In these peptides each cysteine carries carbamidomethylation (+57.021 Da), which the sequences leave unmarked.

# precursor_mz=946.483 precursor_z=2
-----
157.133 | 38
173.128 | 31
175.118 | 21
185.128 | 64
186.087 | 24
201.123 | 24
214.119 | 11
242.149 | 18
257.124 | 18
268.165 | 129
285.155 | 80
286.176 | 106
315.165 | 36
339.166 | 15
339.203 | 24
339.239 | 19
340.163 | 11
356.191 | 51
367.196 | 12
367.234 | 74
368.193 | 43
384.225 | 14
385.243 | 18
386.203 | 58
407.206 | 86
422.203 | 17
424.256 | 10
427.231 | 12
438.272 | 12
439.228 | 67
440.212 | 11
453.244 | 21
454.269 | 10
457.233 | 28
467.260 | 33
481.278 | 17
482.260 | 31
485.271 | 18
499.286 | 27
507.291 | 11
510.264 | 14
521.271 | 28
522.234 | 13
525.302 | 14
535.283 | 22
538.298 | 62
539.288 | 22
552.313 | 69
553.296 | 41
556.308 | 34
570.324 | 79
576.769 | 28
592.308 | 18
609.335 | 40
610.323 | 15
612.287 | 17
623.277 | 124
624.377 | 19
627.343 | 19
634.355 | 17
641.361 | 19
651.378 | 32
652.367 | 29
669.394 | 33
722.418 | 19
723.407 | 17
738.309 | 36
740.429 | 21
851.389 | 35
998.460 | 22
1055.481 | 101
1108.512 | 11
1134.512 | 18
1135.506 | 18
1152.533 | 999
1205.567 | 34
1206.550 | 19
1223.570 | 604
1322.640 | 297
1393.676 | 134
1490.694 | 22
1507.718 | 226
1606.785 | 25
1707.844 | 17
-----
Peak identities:
175.118,y1 +R
407.206,y3 +MT
522.234,y4 +D
623.277,y5 +T
738.309,y6 +D
851.389,y7 +I
998.460,y8 +F
1055.481,y9 +G
1152.533,y10 +P
576.769,y10^2+
1223.570,y11 +A
612.287,y11^2+
1322.640,y12 +V
1393.676,y13 +A
1507.718,y14 +N
1606.785,y15 +V
1707.844,y16 +T
185.128,b2 +AI
286.176,b3 +T
385.243,b4 +V
499.286,b5 +N
570.324,b6 +A
669.394,b7 +V
740.429,b8 +A
1135.506,y10-NH3
1205.567,y11-H2O
1206.550,y11-NH3
1490.694,y14-NH3
268.165,b3-H2O
367.234,b4-H2O
481.278,b5-H2O
482.260,b5-NH3
552.313,b6-H2O
553.296,b6-NH3
651.378,b7-H2O
652.367,b7-NH3
722.418,b8-H2O
723.407,b8-NH3
157.133,a2
173.128,internal TV-CO
186.087,internal NA
201.123,internal TV
214.119,internal VN
242.149,internal AVA
285.155,internal VNA
315.165,internal TVN
339.203,internal AVAP
356.191,internal NAVA
384.225,internal VNAV
386.203,internal TVNA
Top hit: AITVNAVAPGFIDTDMTR (confidence 0.99)
Formula: C82H134N22O27S | Monoisotopic mass: 1890.9509 Da | Protein's organism: Pseudomonas aeruginosa | Precursor neutral mass: 1890.951 Da

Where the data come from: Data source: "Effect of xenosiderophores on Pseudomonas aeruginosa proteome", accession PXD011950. Source species: Pseudomonas aeruginosa PAO1. The sample: strain: PAO1; material: cell lysate; medium: iron-starvation medium. The peptides come from proteins digested with trypsin. Source instrument: Q Exactive.